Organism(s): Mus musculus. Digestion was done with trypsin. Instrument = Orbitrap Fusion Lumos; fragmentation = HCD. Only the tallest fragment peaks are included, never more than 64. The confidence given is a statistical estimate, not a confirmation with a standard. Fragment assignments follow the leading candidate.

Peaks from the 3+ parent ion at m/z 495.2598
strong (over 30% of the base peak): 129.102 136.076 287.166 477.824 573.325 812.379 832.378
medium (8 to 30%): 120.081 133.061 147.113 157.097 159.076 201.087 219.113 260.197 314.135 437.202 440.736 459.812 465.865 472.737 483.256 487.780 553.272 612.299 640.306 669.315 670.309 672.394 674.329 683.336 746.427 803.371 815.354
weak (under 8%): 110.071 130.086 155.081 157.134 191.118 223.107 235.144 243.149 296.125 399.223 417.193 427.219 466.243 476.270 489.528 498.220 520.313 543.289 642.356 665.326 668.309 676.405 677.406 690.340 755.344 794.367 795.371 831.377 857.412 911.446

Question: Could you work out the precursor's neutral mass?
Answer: By the relation M = (m/z − 1.00728) × 3, M is 1482.758 Da.

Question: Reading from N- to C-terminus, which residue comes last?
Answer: The residue is lysine (K).

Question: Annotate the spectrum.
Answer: [(147.113, "y1 +K"), (260.197, "y2 +I"), (476.270, "y4 +SE"), (573.325, "y5 +P"), (287.166, "y5 2+"), (672.394, "y6 +V"), (483.256, "b5"), (612.299, "b6 +E"), (683.336, "b7 +A"), (812.379, "b8 +E"), (911.446, "b9 +V"), (129.102, "y1-H2O"), (130.086, "y1-NH3"), (665.326, "b7-H2O"), (794.367, "b8-H2O"), (296.125, "int. PSE-H2O"), (314.135, "int. PSE"), (427.219, "int. PSEI"), (498.220, "int. PAEAE")]

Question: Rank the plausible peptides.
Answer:
1. KGEPAEAEVPSEIK - very strong
Another precursor seems to contribute: DAYSSFGSR (2+), giving y4 466.243, y5 553.272, y6 640.306, y7 803.371